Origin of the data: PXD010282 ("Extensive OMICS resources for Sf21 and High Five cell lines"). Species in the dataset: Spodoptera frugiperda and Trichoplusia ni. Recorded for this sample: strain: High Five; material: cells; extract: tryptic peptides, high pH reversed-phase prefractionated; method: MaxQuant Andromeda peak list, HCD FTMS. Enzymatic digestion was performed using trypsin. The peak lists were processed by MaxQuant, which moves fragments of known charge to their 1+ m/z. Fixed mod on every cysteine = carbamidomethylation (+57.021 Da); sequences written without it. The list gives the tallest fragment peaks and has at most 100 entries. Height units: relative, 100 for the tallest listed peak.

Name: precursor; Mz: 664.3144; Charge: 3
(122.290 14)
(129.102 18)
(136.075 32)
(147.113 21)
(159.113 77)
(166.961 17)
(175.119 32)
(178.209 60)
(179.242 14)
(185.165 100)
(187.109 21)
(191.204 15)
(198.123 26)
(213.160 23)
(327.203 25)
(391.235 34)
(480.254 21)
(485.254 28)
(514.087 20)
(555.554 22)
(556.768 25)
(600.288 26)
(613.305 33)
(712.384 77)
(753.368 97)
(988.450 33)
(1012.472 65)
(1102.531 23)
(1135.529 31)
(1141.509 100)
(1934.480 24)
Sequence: VLNYSTNPNEM(ox)VQFYR - 0.99
Precursor mass error: -2.1 ppm
Intensity explained: 35%
Observed mass: 1989.921 Da
Assignments: immonium Y (136.075) | y1 (175.119) | a2 (185.165) | b2 (213.160) | b3 (327.203) | y3 (485.254) | y9^2+ (600.288) | y4 (613.305) | y5 (712.384) | y7 (988.450)